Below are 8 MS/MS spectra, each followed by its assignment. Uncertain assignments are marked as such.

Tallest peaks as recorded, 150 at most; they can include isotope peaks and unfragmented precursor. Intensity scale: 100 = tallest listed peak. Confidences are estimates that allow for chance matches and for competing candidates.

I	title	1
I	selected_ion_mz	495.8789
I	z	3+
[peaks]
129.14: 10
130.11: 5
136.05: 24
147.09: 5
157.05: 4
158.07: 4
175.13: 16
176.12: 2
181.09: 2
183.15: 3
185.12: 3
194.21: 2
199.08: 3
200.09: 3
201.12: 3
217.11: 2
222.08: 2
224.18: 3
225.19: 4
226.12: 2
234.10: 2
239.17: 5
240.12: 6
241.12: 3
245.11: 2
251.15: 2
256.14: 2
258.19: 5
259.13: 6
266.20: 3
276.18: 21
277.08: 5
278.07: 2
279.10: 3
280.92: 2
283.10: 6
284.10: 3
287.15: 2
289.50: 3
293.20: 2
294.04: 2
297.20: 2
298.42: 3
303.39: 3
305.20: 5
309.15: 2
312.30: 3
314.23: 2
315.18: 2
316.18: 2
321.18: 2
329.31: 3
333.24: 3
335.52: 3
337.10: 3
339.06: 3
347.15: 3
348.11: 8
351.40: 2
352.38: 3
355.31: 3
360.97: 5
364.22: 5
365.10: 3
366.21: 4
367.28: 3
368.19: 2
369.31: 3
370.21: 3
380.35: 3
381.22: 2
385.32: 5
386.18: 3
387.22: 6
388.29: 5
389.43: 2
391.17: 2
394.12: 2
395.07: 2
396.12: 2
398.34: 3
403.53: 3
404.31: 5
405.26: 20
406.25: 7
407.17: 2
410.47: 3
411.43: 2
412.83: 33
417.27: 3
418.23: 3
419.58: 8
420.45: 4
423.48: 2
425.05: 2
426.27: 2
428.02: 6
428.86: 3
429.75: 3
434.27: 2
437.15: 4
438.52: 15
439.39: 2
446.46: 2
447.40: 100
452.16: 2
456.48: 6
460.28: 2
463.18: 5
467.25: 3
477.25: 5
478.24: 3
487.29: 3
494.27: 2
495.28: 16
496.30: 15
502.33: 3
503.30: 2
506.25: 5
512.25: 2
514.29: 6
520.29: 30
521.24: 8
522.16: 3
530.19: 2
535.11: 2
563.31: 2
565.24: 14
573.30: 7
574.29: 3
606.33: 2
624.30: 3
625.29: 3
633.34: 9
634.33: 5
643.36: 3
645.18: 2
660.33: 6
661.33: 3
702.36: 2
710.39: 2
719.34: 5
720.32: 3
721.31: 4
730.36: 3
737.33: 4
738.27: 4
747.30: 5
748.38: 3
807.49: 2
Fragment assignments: no ion series assigned
Peptide call: unassigned

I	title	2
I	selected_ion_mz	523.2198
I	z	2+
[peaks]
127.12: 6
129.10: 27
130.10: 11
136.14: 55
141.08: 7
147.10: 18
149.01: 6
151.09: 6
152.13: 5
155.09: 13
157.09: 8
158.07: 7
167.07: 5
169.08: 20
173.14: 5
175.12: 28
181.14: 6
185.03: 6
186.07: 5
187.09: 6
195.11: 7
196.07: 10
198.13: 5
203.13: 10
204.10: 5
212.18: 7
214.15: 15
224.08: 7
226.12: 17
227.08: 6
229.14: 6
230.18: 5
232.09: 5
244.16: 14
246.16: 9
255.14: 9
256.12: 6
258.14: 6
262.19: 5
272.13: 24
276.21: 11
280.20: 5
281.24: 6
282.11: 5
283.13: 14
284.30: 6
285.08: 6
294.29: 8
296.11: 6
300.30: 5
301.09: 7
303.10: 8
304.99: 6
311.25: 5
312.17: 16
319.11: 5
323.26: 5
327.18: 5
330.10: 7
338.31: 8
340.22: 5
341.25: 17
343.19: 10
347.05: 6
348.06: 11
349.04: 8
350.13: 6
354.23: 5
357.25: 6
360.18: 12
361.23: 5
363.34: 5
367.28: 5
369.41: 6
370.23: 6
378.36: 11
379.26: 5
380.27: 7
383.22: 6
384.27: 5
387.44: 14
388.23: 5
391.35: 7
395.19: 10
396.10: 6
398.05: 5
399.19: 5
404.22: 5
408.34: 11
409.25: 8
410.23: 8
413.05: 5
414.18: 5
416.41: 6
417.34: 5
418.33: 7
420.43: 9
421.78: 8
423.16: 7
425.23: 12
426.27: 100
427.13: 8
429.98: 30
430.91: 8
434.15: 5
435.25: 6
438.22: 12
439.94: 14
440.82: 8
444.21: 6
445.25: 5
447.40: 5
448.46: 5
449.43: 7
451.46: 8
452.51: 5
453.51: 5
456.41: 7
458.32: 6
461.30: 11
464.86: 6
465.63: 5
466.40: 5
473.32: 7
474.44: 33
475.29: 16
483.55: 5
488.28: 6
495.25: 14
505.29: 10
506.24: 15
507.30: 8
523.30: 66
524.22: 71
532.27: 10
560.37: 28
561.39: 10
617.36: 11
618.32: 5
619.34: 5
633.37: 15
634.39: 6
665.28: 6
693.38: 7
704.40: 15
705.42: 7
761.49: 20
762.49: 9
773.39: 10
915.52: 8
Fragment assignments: 157.09 = b2-H3PO4 or y1-H2O, 175.12 = y1, 244.16 = b3-H3PO4, 246.16 = y2, 255.14 = b2, 343.19 = y3-NH3, 360.18 = y3, 473.32 = y4, 474.44 = p-H3PO4++, 560.37 = y5, 561.39 = y5 isotope, 617.36 = y6, 618.32 = y6 isotope, 704.40 = y7, 705.42 = y7 isotope, 773.39 = b9-H3PO4 or y8-H2O
Peptide call: SS(ph)SSGSLNAR - 0.50; S(ph)SSSGSLNAR - 0.35; SSS(ph)SGSLNAR - 0.10
Protein: Coiled-coil domain-containing protein 186 (Ccdc186, Q8C9S4)

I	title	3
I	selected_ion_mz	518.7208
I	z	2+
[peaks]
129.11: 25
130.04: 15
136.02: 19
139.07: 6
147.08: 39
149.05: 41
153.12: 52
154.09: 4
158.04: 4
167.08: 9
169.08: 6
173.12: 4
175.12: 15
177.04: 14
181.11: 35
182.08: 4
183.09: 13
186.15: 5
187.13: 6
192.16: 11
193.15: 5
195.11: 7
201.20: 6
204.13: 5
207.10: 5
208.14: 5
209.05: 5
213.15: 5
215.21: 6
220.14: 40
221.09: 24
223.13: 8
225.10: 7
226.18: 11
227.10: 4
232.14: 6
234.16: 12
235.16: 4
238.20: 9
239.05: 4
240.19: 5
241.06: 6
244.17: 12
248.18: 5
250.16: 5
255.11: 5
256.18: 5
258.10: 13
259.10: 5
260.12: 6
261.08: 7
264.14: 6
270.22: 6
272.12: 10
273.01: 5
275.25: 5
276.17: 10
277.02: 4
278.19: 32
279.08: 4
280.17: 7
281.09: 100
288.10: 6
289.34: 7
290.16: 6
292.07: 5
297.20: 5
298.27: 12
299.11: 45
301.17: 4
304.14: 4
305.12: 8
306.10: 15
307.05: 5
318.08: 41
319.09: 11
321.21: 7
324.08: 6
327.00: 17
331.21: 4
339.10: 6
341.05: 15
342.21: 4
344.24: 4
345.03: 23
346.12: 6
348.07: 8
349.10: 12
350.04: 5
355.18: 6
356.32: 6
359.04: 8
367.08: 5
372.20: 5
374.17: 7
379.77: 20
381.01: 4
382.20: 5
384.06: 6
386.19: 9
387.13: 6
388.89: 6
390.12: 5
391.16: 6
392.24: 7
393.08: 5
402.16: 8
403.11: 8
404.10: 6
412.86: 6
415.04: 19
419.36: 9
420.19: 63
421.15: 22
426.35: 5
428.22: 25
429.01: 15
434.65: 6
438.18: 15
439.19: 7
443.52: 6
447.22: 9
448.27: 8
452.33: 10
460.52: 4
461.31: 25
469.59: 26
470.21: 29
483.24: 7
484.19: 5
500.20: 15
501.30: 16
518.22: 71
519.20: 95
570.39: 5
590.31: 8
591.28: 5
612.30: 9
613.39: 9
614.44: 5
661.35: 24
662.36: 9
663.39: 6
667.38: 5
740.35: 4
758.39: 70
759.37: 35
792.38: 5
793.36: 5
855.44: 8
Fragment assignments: 129.11 = y1-H2O, 147.08 = y1, 181.11 = b2-H3PO4, 261.08 = b2-H2O, 276.17 = y2, 278.19 = b3-H3PO4, 349.10 = b4-H3PO4, 379.77 = y7++, 386.19 = y3-H2O, 428.22 = y8++, 447.22 = b4, 461.31 = y4, 590.31 = y5, 661.35 = y6, 662.36 = y6 isotope, 758.39 = y7, 759.37 = y7 isotope, 792.38 = b8-H3PO4, 855.44 = y8
Peptide call: T(ph)PPAEGQEK - 0.99
Formula: C40H66N11O19P; Explained intensity: 21%; Protein: Translin-associated protein X (Tsnax, Q9QZE7)

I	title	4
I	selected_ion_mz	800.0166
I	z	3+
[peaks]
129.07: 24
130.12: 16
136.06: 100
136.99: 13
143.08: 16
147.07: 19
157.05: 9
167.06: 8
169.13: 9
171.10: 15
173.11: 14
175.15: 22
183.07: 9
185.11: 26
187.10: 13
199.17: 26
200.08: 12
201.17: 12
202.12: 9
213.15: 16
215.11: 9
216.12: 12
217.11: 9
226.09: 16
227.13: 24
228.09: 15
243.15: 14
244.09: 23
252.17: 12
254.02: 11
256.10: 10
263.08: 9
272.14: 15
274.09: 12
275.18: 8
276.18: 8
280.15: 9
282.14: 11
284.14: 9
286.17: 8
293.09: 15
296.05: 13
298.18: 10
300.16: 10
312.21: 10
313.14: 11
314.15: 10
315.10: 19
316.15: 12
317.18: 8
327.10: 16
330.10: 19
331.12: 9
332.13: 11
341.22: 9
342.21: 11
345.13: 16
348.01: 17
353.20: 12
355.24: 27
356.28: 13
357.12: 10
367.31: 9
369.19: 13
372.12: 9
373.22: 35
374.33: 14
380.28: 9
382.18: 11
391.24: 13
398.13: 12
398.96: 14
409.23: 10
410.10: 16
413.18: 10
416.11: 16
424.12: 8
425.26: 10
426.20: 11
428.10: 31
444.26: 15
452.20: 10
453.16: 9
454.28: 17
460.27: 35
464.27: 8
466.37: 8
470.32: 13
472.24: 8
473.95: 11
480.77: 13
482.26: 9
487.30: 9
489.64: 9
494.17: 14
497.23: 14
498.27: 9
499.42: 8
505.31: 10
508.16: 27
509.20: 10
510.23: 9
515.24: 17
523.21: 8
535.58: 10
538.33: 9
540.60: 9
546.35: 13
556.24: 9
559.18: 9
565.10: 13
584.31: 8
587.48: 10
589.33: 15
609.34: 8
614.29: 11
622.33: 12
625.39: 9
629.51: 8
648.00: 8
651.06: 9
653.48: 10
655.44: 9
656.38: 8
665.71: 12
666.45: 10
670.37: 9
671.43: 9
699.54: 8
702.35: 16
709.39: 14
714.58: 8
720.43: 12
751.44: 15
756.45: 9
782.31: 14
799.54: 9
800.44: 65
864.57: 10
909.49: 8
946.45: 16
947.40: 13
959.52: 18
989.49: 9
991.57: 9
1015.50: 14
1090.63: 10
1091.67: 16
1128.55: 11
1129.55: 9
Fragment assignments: 143.08 = b2, 147.07 = y1, 276.18 = y2, 315.10 = b4, 373.22 = y3, 398.13 = b5-H2O, 416.11 = b5, 460.27 = y4, 497.23 = b6-H2O, 515.24 = b6, 589.33 = y5, 614.29 = b7, 671.43 = y11++, 702.35 = y6-H2O, 709.39 = b8-H2O, 946.45 = y8, 1128.55 = y10-H3PO4 or y20++
Peptide call: AAGDTVVIENSDIS(ph)PEMESPEK - 0.95
Formula: C96H157N24O43PS; Explained intensity: 14%; Protein: Kinectin (Ktn1, Q61595)

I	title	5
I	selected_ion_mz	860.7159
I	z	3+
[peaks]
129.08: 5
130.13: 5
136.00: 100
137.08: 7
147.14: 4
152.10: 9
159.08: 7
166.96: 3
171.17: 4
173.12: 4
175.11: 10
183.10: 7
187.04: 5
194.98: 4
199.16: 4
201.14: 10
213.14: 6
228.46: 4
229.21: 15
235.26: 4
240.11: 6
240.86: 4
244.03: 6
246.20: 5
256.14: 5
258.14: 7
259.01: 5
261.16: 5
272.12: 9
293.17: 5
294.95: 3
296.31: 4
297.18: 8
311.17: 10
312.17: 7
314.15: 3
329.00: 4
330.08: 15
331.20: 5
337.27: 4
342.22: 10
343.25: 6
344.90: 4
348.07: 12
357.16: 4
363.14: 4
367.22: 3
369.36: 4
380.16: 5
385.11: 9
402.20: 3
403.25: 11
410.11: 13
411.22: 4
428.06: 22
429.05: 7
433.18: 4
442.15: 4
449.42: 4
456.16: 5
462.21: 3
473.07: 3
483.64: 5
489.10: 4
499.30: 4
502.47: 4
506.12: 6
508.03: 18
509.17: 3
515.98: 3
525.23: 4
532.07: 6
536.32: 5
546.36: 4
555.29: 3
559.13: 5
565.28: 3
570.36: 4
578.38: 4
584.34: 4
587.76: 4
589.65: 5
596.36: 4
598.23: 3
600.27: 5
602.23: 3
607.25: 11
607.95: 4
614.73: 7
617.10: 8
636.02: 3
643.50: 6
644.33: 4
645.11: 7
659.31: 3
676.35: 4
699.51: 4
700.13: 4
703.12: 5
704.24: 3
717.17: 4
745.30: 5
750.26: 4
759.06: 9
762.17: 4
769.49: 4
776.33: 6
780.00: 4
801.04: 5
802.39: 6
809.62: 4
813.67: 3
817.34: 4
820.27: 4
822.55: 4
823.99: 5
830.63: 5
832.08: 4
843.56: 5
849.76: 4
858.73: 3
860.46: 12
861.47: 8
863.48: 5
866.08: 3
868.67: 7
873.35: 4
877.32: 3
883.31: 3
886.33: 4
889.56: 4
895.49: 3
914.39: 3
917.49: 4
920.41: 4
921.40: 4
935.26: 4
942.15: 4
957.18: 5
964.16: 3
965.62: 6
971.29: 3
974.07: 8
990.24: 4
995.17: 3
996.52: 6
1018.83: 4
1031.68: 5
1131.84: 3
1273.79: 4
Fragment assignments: 147.14 = y1, 201.14 = b2, 258.14 = b3, 297.18 = y6++, 311.17 = b4-H2O, 403.25 = y4-H2O or y8++, 759.06 = y15++
Peptide call: EAGAAS(ph)SRSS(ph)LLVEVASVLDGGC(cam)GK - 0.15; EAGAASS(ph)RSS(ph)LLVEVASVLDGGC(cam)GK - 0.15; EAGAAS(ph)S(ph)RSSLLVEVASVLDGGC(cam)GK - 0.15; EAGAAS(ph)SRS(ph)SLLVEVASVLDGGC(cam)GK - 0.10

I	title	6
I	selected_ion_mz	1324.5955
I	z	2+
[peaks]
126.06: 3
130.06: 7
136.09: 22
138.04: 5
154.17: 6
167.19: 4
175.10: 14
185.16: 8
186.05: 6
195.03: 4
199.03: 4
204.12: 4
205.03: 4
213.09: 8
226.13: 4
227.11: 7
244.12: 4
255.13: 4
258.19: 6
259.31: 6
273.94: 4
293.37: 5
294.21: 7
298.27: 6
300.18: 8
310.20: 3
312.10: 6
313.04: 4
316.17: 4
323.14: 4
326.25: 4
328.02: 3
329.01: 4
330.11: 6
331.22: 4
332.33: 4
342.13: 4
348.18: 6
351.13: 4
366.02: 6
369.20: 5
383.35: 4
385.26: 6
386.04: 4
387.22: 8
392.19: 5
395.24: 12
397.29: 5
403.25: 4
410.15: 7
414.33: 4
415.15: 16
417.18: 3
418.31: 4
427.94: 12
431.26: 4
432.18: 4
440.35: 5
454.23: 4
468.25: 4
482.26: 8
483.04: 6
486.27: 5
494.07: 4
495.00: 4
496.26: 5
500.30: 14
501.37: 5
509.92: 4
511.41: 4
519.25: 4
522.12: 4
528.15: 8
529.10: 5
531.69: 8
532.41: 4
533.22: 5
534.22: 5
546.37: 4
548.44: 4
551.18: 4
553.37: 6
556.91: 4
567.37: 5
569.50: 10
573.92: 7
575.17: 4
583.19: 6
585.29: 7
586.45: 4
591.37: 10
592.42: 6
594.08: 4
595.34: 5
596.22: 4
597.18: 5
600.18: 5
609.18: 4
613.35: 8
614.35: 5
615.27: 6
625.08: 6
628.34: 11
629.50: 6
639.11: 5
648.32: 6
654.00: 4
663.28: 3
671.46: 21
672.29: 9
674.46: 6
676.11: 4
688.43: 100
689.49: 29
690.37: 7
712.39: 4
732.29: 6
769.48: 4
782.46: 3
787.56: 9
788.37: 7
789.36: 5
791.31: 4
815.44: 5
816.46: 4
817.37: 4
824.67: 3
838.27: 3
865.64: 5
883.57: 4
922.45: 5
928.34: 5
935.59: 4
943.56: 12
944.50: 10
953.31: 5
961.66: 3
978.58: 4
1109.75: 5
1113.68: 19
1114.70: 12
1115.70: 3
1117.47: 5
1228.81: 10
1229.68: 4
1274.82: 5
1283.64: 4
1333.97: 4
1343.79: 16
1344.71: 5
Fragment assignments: no ion series assigned
Peptide call: unidentified

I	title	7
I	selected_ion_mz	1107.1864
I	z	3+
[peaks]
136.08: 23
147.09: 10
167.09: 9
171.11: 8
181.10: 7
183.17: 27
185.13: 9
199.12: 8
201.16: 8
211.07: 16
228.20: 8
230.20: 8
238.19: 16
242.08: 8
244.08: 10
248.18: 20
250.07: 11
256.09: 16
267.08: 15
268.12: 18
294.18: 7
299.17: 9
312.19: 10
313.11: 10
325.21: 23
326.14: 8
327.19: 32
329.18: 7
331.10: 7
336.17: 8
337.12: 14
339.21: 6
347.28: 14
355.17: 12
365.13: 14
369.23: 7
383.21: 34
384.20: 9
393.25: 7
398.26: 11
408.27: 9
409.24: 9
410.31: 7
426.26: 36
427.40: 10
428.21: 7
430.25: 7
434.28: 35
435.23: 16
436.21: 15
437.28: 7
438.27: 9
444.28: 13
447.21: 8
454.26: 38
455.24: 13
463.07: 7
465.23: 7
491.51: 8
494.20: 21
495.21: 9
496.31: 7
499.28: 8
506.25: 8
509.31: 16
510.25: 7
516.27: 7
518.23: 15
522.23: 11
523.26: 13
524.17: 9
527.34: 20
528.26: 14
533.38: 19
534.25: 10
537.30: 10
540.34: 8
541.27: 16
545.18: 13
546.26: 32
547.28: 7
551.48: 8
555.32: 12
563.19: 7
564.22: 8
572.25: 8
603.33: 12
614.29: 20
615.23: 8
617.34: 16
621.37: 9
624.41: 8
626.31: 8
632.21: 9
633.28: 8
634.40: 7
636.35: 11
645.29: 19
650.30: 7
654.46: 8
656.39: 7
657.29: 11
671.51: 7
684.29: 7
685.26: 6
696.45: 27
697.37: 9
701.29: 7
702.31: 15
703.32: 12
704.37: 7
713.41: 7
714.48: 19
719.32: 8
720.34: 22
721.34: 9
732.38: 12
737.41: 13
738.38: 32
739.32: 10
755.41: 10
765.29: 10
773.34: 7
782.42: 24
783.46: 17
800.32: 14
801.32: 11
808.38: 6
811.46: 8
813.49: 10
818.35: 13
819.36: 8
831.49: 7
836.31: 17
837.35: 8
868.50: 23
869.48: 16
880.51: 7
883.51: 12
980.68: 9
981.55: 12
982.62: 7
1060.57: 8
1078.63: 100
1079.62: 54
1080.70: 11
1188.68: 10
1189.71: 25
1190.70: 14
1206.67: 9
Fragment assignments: 136.08 = imm(Y), 147.09 = y1, 185.13 = b2-NH3, 230.20 = y2-H2O, 248.18 = y2, 347.28 = y3, 355.17 = a3, 365.13 = b3-H2O, 383.21 = b3, 384.20 = b3 isotope, 434.28 = y4, 533.38 = y5, 563.19 = b5-H2O, 564.22 = b5-NH3, 650.30 = b6-H2O, 657.29 = b7-H3PO4, 696.45 = y6, 697.37 = y6 isotope, 738.38 = b7-NH3, 739.32 = b7-NH3 isotope, 811.46 = y7, 868.50 = y8, 869.48 = y8 isotope, 981.55 = y9, 982.62 = y9 isotope, 1060.57 = y10-H2O, 1078.63 = y10, 1079.62 = y10 isotope, 1188.68 = y11-H2O, 1206.67 = y11
Peptide call: SNT(ph)PTSSVPSAAVTPLNES(ph)LQPLGDYVSVTK - 0.45; SNT(ph)PTSSVPSAAVT(ph)PLNESLQPLGDYVSVTK - 0.25; S(ph)NTPTSSVPSAAVTPLNES(ph)LQPLGDYVSVTK - 0.05

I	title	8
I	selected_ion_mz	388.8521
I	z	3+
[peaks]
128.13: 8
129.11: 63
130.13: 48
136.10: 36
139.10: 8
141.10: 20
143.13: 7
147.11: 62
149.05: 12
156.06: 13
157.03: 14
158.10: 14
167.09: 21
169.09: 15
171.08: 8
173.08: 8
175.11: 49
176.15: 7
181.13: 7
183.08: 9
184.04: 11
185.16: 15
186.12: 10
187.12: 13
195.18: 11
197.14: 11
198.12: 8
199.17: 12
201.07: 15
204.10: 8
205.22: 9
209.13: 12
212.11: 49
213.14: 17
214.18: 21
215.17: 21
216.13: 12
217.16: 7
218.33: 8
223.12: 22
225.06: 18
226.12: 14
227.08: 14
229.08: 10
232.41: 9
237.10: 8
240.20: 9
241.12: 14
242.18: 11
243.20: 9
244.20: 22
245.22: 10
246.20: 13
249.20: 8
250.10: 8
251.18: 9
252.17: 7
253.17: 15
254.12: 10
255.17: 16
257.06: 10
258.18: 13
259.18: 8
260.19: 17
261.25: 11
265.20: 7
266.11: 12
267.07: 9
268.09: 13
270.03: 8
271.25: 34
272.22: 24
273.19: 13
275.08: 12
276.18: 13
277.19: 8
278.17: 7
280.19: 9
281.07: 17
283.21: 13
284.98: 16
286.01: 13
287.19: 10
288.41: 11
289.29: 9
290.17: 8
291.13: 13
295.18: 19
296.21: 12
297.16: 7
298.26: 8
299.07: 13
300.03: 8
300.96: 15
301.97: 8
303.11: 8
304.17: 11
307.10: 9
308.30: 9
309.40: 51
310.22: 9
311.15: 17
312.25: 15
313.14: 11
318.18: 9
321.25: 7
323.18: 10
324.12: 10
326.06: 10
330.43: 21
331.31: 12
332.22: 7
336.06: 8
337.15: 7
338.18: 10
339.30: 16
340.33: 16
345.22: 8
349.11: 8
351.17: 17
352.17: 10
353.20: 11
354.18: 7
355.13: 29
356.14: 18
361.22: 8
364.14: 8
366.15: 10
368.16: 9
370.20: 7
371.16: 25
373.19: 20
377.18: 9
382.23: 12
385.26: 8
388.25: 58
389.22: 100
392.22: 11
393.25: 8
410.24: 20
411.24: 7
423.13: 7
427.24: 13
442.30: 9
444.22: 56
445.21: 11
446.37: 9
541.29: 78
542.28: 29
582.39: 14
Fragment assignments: 175.11 = y1, 444.22 = y4-H3PO4, 445.21 = y4-H3PO4 isotope
Peptide call: SKPNVPAES(ph)R - 0.95
Formula: C45H78N15O19P; Explained intensity: 5%; Protein: Serine/arginine-rich splicing factor 4 (Srsf4, Q8VE97)

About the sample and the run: The sample material stems from Mus musculus. These spectra were measured on Orbitrap Fusion Lumos. Fragment masses are of low resolution, good to about 0.5 m/z.